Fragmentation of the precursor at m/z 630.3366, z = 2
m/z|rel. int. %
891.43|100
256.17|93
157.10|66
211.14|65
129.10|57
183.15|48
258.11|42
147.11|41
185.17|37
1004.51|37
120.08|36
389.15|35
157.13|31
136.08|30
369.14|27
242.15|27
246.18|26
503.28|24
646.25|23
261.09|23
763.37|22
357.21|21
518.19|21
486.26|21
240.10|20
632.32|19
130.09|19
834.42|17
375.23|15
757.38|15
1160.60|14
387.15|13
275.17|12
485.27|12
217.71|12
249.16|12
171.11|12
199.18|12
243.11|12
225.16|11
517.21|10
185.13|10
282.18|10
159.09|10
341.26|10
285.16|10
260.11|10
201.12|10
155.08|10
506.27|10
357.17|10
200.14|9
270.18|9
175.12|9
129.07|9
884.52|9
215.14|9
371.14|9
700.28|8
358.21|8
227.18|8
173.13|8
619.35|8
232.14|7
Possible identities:
#1 VGVIGAMEQEVK (high, 99%)
Modifications: none
Calculated monoisotopic mass: 1258.6591 Da
Protein: 5'-methylthioadenosine/S-adenosylhomocysteine nucleosidase (mtnN, B4EUF0)
Position in protein: 3-14
Species: Proteus mirabilis
Residues the ladder does not order: none
Assigned peaks: 147.11 y(1), 246.18 y(2), 375.23 y(3), 503.28 y(4), 632.32 y(5), 763.37 y(6), 834.42 y(7), 891.43 y(8), 1004.51 y(9), 1160.60 y(11), 157.10 b(2), 256.17 b(3), 757.38 b(8), 130.09 y(1)-NH3, 357.21 y(3)-H2O, 485.27 y(4)-H2O, 486.26 y(4)-NH3, 129.10 a(2), 129.07 internal GA, 171.11 internal IG, 240.10 internal EQ-H2O, 242.15 internal IGA, 258.11 internal EQ, 260.11 internal GAM, 261.09 internal ME, 270.18 internal GVI, 369.14 internal EQE-H2O, 371.14 internal MEQ-H2O, 387.15 internal EQE, 389.15 internal MEQ, 518.19 internal MEQE

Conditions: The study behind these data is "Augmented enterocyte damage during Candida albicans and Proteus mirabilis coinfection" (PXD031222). Species in the dataset: Candida albicans and Proteus mirabilis HI4320. Enzyme used for proteolysis: trypsin. MS instrument: Q Exactive HF.